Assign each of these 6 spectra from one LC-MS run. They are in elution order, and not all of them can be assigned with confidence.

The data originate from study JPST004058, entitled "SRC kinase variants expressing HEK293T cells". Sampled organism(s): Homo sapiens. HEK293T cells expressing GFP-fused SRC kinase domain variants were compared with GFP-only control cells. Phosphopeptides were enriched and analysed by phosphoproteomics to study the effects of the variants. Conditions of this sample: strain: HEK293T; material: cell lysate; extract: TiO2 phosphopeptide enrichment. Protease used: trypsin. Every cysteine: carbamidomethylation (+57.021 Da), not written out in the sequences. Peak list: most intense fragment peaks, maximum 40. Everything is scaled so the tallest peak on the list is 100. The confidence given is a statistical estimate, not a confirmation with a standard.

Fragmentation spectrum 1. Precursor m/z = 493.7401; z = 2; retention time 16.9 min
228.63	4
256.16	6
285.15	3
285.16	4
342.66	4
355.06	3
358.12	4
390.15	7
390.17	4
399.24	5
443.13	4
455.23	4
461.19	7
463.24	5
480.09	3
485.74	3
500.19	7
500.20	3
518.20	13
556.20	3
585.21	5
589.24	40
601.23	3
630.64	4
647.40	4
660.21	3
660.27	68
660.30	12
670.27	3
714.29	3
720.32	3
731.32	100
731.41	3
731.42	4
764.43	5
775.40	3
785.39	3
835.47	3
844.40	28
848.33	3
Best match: AALAAAQY(+79.97)K - 99%
Peak assignments: 256.16 b3, 443.13 int(AQY(+79.97)), 500.19 y3-H2O, 518.20 y3, 589.24 y4, 660.27 y5, 714.29 y6-NH3, 731.32 y6, 844.40 y7

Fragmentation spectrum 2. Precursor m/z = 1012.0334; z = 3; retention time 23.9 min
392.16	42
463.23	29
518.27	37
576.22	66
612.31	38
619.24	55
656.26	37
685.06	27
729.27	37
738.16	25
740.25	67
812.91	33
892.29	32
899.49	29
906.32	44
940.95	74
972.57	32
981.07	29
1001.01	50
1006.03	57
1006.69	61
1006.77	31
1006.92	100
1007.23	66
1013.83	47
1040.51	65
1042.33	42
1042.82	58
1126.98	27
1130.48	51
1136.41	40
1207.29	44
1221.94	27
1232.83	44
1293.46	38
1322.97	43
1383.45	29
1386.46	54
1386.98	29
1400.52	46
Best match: GGGGYGGSGDGY(+79.97)NGFGNDGGY(+79.97)GGGGPGYSGGSR - 20% or GGGGYGGSGDGYNGFGNDGGY(+79.97)GGGGPGY(+79.97)SGGSR - 10% or GGGGYGGSGDGY(+79.97)NGFGNDGGYGGGGPGY(+79.97)SGGSR - 10% or GGGGY(+79.97)GGSGDGYNGFGNDGGY(+79.97)GGGGPGYSGGSR - 10%
The peaks do not settle the modification site.
Peak assignments for the leading candidate: 392.16 b5, 463.23 y5, 1006.03 parent-H2O+++, 1293.46 y27++, 1383.45 b15

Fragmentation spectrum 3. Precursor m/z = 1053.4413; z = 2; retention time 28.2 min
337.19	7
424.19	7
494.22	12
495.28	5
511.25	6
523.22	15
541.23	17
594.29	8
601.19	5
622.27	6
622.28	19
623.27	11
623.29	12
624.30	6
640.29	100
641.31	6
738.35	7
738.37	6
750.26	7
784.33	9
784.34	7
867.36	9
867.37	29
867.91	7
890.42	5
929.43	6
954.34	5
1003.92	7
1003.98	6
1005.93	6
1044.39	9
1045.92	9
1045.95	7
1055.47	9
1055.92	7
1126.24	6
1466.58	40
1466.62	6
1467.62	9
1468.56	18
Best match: EDQPAVPGETQGDSY(+79.97)FTGK - 25% or EDQPAVPGETQGDS(+79.97)YFTGK - 20% or EDQPAVPGETQGDSYFT(+79.97)GK - 10%
The peaks do not settle the modification site.
Peak assignments for the leading candidate: 523.22 b5-H2O, 541.23 b5, 622.28 b6-H2O, 623.27 b6-NH3, 640.29 b6, 867.37 y16++, 1466.58 y13

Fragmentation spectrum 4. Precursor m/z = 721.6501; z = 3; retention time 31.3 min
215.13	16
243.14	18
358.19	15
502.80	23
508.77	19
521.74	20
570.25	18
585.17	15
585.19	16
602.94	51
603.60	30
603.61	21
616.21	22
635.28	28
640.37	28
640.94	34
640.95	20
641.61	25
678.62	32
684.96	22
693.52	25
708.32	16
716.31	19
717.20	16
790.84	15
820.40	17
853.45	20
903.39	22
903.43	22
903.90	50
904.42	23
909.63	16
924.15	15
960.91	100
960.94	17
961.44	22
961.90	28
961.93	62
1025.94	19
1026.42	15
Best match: IEDPQY(+79.97)GTYYVDHLNQK - 35% or IEDPQYGTY(+79.97)YVDHLNQK - 25% or IEDPQYGTYY(+79.97)VDHLNQK - 25%
The peaks do not settle the modification site.
Peak assignments for the leading candidate: 215.13 a2, 243.14 b2, 508.77 y8++, 640.94 y15+++, 790.84 y12++, 853.45 y7, 903.39 y14++, 960.91 y15++

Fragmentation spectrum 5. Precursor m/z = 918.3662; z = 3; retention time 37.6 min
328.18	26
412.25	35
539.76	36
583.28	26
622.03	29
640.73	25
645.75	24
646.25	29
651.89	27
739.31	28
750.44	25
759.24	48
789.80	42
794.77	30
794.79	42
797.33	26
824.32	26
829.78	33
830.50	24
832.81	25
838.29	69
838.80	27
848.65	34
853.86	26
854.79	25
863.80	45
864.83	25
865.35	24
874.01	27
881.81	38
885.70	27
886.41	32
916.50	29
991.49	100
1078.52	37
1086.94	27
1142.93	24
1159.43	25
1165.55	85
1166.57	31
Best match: FRFNSES(+79.97)ESGS(+79.97)EASSPDYFGPPAK - 20% or FRFNSES(+79.97)ES(+79.97)GSEASSPDYFGPPAK - 15% or FRFNS(+79.97)ESESGS(+79.97)EASSPDYFGPPAK - 15% or FRFNSESES(+79.97)GS(+79.97)EASSPDYFGPPAK - 15%
The peaks do not settle the modification site.
Peak assignments for the leading candidate: 412.25 y4, 539.76 y10++, 583.28 y11++, 645.75 b11-H3PO4++, 646.25 b11-H3PO4++ 13C, 759.24 b12++, 794.77 b13++, 829.78 b14-NH3++, 832.81 b15-H3PO4++, 838.29 b14++, 881.81 b15++, 885.70 parent-H3PO4+++, 991.49 y9, 1078.52 y10, 1142.93 b19++, 1165.55 y11

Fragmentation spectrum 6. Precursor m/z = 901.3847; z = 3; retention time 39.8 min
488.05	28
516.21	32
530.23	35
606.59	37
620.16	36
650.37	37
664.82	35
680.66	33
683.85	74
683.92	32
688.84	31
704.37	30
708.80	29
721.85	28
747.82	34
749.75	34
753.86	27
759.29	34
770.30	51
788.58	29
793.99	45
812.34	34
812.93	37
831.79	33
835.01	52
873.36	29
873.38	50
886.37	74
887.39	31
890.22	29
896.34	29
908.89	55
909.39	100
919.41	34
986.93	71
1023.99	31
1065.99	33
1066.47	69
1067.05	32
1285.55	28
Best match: SLY(+79.97)QSAGVAPESFEY(+79.97)IEAHGTGTK - 50% or S(+79.97)LYQSAGVAPESFEY(+79.97)IEAHGTGTK - 5%
The peaks do not settle the modification site.
Peak assignments for the leading candidate: 873.38 y15++, 886.37 b8, 908.89 y16++, 909.39 y16++ 13C, 986.93 y18++, 1065.99 y20++, 1285.55 y11